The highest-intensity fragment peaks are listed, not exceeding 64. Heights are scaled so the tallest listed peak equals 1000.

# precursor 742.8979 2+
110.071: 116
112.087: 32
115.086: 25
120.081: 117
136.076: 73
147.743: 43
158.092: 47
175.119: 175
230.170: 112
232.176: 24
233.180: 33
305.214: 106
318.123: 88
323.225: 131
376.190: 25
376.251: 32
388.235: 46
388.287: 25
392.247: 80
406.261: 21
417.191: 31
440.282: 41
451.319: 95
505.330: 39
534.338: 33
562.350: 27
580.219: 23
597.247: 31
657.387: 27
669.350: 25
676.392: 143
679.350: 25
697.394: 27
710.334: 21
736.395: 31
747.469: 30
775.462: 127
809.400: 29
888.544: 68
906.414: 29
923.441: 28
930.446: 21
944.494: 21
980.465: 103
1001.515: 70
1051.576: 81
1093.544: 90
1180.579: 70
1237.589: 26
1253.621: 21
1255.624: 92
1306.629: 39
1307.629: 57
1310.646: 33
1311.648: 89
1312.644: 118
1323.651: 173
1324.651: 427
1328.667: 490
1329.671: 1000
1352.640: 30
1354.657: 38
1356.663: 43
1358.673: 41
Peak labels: y1 = 175.119, y4 = 597.247, y5 = 710.334, y6 = 809.400, y7 = 923.441, y8 = 980.465, y9 = 1093.544, b1 = 392.247, b2 = 505.330, b3 = 562.350, b4 = 676.392, b5 = 775.462, b6 = 888.544, b7 = 1051.576, y1-17 = 158.092, y2-17 = 318.123, y3-17 = 417.191, y4-17 = 580.219, y7-17 = 906.414, a5 = 747.469, VIM[Dioxidation] internal = 376.190, imm. R-17 = 112.087, whole tag = 305.214
Candidate: [TMTpro]-SLGNVIM[Dioxidation]VC[Carbamidomethyl]R - 90%
Formula: C55[13C]7H110N16[15N]2O19S2
Precursor error: +0.1 ppm
Intensity explained: 27%
Bonds covered: 8 of 9
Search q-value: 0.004
Protein match: Complement factor H (CFH, P08603)
Taxon: Homo sapiens
Residues whose order the peaks leave open: V8-C9

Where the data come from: In terms of species, the sample is from Homo sapiens. Proteolysis was carried out with trypsin. Tandem mass spectra were obtained on Orbitrap Exploris 480 by means of HCD fragmentation.